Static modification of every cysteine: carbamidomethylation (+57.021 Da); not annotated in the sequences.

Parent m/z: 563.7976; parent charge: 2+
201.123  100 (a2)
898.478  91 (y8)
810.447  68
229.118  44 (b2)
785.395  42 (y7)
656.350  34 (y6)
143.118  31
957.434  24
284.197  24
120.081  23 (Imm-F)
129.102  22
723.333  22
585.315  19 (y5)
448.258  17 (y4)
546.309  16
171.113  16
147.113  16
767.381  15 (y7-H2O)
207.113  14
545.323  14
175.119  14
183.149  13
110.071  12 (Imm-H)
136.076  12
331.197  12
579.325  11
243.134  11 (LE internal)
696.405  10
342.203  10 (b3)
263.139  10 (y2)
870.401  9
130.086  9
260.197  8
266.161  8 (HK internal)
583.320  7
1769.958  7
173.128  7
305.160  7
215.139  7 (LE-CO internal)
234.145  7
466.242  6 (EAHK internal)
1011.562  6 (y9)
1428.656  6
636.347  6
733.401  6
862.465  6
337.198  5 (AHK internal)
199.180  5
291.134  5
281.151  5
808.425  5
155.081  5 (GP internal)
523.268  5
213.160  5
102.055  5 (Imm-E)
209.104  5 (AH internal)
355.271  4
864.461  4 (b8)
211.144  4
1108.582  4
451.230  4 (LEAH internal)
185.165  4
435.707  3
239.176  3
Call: DILEAHKGPF [0.99]
Mods: none
Formula: C52H79N13O15
Calculated monoisotopic mass: 1125.5819 Da
Backbone bonds with an ion: 7 of 9
Protein: Photosystem I P700 chlorophyll a apoprotein A1 (psaA, Q3C1H8)
Position in protein: 321-330
Observed mass: 1125.581 Da
Residues whose order the peaks leave open: K7-G8, P9-F10

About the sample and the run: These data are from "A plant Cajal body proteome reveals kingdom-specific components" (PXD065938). Sampled organism(s): Nicotiana benthamiana. Conditions of this sample: material: leaf nuclear fractions and isolated Cajal bodies; extract: fluorescence-activated sorted nuclei and particles, crosslink reversed; method: label-free, Orbitrap Exploris 480, top20 HCD; pooled peak list. Digested with trypsin. The software merged each recognised isotope cluster into one peak at charge 1.